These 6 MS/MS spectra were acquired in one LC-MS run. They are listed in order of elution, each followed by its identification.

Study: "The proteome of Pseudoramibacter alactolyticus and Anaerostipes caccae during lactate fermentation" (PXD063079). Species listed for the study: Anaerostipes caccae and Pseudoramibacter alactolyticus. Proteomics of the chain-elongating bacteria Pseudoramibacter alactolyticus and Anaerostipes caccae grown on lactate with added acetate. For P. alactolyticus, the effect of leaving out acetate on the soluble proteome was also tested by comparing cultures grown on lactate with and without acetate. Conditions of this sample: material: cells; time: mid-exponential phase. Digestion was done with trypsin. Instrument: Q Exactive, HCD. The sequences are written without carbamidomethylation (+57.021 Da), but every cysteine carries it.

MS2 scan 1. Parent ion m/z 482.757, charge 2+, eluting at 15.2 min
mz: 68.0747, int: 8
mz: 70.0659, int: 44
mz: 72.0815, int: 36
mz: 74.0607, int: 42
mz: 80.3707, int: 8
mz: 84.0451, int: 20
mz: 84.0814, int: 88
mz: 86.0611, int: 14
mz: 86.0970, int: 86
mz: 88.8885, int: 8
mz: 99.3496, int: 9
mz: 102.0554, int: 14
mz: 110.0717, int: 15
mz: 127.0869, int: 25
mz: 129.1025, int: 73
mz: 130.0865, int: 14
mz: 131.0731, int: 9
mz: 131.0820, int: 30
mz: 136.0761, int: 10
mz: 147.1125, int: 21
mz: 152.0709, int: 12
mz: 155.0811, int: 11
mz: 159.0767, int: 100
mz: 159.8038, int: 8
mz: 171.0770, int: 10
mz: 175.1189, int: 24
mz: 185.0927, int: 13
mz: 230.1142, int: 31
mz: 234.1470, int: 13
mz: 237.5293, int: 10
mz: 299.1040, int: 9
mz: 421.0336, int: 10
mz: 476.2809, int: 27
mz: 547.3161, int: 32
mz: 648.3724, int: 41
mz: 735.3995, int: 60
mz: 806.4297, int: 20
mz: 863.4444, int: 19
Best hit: TGASTATISR
Est. probability: 99%
Lower-ranked matches: none in contention
Chemical formula: C38H69N13O16 | Calculated mass: 963.4985 Da | Protein: TrpR family protein YerC/YecD (ANACAC_03700, B0MJ88) | Stretches of unproven order: T7-S9
Peak assignments: 74.06 = a(1); 86.10 = immonium L/I; 131.08 = a(2); 159.08 = b(2); 175.12 = y(1); 230.11 = b(3); 476.28 = y(4); 547.32 = y(5); 648.37 = y(6); 735.40 = y(7); 806.43 = y(8); 863.44 = y(9)

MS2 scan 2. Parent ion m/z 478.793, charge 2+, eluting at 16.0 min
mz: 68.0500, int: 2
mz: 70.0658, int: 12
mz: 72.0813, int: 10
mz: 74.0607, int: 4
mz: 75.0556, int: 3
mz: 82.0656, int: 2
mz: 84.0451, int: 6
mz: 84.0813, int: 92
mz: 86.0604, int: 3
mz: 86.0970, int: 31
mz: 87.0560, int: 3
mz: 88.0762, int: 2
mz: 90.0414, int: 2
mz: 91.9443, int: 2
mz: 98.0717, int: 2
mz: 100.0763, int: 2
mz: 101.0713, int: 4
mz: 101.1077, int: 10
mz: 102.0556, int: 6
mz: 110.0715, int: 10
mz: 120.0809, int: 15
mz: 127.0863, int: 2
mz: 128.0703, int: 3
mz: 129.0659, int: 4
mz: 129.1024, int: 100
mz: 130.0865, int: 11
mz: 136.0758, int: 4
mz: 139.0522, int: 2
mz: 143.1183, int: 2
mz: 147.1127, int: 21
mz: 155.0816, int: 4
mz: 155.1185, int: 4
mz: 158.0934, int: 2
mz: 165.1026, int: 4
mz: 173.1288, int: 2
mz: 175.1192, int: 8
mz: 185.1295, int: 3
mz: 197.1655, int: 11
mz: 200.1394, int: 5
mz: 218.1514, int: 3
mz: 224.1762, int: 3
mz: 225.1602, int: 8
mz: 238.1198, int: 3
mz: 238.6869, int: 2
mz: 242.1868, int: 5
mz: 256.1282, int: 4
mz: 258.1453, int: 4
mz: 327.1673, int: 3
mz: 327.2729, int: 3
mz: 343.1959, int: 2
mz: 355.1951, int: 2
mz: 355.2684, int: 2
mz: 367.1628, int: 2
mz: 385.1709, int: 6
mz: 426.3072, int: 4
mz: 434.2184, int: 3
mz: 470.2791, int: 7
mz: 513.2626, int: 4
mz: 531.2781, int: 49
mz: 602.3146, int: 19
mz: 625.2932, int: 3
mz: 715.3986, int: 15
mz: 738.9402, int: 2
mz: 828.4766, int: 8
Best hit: KLIAPGTEK
Est. probability: 99%
Lower-ranked matches: none in contention
Chemical formula: C43H77N11O13 | Calculated mass: 955.5702 Da | Protein: Basic membrane protein (ANACAC_00400, B0MA26) | Stretches of unproven order: G6-E8
Peak assignments: 70.07 = immonium P; 74.06 = immonium T; 84.05 = immonium E-H2O; 84.08 = immonium K-NH3; 86.10 = immonium L/I; 101.11 = a(1); 102.06 = immonium E; 129.10 = y(1)-H2O; 130.09 = y(1)-NH3; 147.11 = y(1); 224.18 = b(2)-H2O; 225.16 = b(2)-NH3; 238.12 = int. PGT-H2O; 242.19 = b(2); 256.13 = int. PGT; 258.15 = y(2)-H2O; 327.17 = int. APGT; 327.27 = a(3); 355.27 = b(3); 385.17 = int. PGTE; 426.31 = b(4); 434.22 = y(4); 470.28 = prec-NH3++; 513.26 = y(5)-H2O; 531.28 = y(5); 602.31 = y(6); 715.40 = y(7); 828.48 = y(8)

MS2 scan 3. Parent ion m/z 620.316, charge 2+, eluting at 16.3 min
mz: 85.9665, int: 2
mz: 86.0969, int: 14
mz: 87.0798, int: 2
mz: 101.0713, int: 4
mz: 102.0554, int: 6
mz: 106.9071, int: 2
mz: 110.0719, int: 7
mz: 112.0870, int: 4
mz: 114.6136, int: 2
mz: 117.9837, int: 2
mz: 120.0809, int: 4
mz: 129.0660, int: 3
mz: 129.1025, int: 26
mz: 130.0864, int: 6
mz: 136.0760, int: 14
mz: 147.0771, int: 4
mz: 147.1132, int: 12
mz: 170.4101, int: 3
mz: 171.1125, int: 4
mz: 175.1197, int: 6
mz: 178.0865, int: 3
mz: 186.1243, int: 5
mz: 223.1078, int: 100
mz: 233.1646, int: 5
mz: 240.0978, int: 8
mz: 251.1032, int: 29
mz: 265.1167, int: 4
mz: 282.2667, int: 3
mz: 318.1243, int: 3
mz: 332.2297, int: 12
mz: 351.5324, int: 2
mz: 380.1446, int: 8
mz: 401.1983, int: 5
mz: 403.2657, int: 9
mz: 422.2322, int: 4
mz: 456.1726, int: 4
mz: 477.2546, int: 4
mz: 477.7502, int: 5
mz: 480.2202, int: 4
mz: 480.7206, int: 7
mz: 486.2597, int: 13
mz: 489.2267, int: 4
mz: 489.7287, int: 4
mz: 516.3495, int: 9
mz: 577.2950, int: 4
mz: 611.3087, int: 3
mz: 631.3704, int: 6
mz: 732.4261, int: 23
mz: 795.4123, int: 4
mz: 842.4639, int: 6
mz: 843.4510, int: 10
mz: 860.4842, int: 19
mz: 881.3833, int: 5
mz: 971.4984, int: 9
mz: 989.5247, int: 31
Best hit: SYEQTDLAGKK
Est. probability: 99%
Lower-ranked matches: none in contention
Chemical formula: C53H86N14O20 | Calculated mass: 1238.6143 Da | Protein: Pyridine nucleotide-disulfide oxidoreductase (ANACAC_01731, B0MDT8) | Stretches of unproven order: S1-Y2, G9-K10
Peak assignments: 86.10 = immonium L/I; 101.07 = immonium Q; 102.06 = immonium E; 129.07 = int. AG; 129.10 = y(1)-H2O; 130.09 = y(1)-NH3; 136.08 = immonium Y; 147.11 = y(1); 186.12 = int. GK; 223.11 = a(2); 251.10 = b(2); 332.23 = y(3); 380.14 = b(3); 403.27 = y(4); 422.23 = y(8)-NH3++; 486.26 = y(9)-H2O++; 516.35 = y(5); 611.31 = prec-H2O++; 631.37 = y(6); 732.43 = y(7); 842.46 = y(8)-H2O; 843.45 = y(8)-NH3; 860.48 = y(8); 989.52 = y(9)

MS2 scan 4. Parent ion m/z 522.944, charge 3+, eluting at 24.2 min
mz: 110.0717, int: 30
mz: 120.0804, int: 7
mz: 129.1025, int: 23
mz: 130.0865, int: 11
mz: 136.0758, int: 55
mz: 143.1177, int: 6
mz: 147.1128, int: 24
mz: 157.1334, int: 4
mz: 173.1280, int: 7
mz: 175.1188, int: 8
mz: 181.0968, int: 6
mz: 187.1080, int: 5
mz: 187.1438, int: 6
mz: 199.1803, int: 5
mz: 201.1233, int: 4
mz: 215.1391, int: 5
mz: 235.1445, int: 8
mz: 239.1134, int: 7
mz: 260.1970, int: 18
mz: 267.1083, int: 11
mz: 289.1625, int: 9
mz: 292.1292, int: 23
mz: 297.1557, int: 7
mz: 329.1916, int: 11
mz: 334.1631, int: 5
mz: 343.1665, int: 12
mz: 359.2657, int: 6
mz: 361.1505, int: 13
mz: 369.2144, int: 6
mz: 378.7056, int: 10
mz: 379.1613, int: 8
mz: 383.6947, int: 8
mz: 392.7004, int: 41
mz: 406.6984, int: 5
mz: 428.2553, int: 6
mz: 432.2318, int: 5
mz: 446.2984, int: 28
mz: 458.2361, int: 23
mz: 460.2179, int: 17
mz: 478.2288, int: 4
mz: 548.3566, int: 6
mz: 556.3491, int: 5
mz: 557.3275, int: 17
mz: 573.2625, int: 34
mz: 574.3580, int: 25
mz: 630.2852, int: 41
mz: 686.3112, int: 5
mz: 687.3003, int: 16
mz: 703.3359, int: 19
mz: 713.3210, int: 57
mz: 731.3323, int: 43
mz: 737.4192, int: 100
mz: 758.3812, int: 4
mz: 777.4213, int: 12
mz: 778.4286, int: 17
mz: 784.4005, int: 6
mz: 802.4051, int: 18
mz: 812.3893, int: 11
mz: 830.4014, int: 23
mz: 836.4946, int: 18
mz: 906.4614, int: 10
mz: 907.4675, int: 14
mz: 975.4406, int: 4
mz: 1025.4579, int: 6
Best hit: RTAEDGTVYQSVLK
Est. probability: 99%
Lower-ranked matches: none in contention
Chemical formula: C67H111N19O24 | Calculated mass: 1565.8049 Da | Protein: Trans-2-enoyl-CoA reductase [NADH] (fabV, B0MCC2) | Stretches of unproven order: R1-A3
Peak assignments: 129.10 = y(1)-H2O; 130.09 = y(1)-NH3; 136.08 = immonium Y; 147.11 = y(1); 173.13 = int. TV-CO; 187.11 = int. SV; 201.12 = int. TV; 215.14 = y(4)-NH3++; 260.20 = y(2); 292.13 = int. YQ; 329.19 = b(3); 359.27 = y(3); 361.15 = int. YQS-H2O; 369.21 = y(6)++; 379.16 = int. YQS; 406.70 = b(8)-H2O++; 446.30 = y(4); 458.24 = b(4); 478.23 = int. VYQS; 556.35 = y(5)-H2O; 557.33 = y(5)-NH3; 573.26 = b(5); 574.36 = y(5); 630.29 = b(6); 703.34 = a(7); 713.32 = b(7)-H2O; 731.33 = b(7); 737.42 = y(6); 802.41 = a(8); 812.39 = b(8)-H2O; 830.40 = b(8); 836.49 = y(7)

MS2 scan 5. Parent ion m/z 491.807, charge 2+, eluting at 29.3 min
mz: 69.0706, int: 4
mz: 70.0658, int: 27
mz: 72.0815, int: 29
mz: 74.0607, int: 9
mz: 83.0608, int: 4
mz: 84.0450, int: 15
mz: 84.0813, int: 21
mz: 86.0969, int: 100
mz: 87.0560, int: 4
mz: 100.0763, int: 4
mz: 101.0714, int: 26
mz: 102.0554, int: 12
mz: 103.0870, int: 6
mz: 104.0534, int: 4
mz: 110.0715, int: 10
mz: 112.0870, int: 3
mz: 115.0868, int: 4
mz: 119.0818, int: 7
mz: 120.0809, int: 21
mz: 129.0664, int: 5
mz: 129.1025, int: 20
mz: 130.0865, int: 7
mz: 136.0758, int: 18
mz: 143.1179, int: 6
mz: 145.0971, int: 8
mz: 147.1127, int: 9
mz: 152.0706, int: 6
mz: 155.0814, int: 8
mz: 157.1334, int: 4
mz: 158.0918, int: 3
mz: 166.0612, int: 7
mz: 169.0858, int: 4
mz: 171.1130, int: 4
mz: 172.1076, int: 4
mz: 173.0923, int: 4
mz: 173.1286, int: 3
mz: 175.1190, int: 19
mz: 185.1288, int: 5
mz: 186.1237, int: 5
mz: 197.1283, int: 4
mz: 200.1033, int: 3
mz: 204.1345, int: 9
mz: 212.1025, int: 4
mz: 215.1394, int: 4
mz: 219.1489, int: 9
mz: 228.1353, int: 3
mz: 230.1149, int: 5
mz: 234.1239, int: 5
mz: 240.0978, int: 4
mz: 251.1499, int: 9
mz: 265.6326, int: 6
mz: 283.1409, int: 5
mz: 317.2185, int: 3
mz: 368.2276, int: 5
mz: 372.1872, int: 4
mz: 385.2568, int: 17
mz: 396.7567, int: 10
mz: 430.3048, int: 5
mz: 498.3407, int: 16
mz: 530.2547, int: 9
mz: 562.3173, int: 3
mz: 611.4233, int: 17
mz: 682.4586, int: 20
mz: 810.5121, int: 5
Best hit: ATQAILPLR
Est. probability: 99%
Lower-ranked matches: none in contention
Chemical formula: C44H79N13O12 | Calculated mass: 981.5971 Da | Protein: DNA gyrase subunit B (gyrB, B0MGR6) | Stretches of unproven order: A1-T2, P7-L8
Peak assignments: 70.07 = immonium P; 74.06 = immonium T; 84.05 = immonium Q-NH3; 86.10 = immonium L/I; 101.07 = immonium Q; 112.09 = immonium R-NH3; 145.10 = a(2); 155.08 = b(2)-H2O; 158.09 = y(1)-NH3; 173.09 = b(2); 175.12 = y(1); 283.14 = b(3)-H2O; 368.23 = y(3)-NH3; 372.19 = b(4); 385.26 = y(3); 498.34 = y(4); 611.42 = y(5); 682.46 = y(6); 810.51 = y(7)

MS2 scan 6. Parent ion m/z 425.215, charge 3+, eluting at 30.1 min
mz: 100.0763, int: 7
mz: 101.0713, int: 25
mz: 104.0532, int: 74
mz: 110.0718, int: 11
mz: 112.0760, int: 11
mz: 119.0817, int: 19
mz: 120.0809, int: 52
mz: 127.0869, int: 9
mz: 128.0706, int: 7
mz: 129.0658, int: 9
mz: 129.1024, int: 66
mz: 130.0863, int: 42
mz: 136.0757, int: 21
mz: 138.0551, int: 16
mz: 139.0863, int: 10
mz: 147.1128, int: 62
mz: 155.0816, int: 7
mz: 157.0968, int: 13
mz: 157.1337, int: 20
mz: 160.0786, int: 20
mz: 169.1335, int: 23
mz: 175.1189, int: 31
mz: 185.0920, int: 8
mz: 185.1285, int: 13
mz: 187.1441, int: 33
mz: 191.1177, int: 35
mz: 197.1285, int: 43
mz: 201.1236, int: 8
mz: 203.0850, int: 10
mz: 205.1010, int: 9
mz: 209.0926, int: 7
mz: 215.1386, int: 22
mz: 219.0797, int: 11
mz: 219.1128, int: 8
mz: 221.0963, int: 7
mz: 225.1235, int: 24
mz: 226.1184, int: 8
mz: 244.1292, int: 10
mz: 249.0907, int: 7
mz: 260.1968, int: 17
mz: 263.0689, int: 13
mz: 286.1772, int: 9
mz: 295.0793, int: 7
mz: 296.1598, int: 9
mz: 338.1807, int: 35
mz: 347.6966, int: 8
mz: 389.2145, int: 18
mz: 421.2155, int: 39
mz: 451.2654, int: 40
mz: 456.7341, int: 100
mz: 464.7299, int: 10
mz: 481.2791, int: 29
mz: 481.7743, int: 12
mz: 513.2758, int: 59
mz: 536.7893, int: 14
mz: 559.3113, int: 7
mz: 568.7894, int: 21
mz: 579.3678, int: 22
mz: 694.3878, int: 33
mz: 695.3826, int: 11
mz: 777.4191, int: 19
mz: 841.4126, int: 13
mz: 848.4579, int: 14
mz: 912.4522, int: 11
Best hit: M(ox)TLAM(ox)DKIYR
Est. probability: 99%
Lower-ranked matches: none in contention
Chemical formula: C54H92N14O17S2 | Calculated mass: 1272.6206 Da | Protein: Glycolate oxidase, subunit GlcD (ANACAC_01353, B0MCR1) | Stretches of unproven order: M1-T2
Peak assignments: 104.05 = immonium M; 136.08 = immonium Y; 175.12 = y(1); 185.09 = b(2)-CH4SO; 221.10 = a(2); 249.09 = b(2); 286.18 = int. TLA; 338.18 = y(2); 347.70 = y(5)++; 389.21 = y(6)-CH4SO++; 421.22 = y(6)++; 451.27 = y(3); 456.73 = y(7)++; 481.28 = y(8)-CH4SO++; 513.28 = y(8)++; 579.37 = y(4); 694.39 = y(5); 848.46 = y(7)-CH4SO; 912.45 = y(7)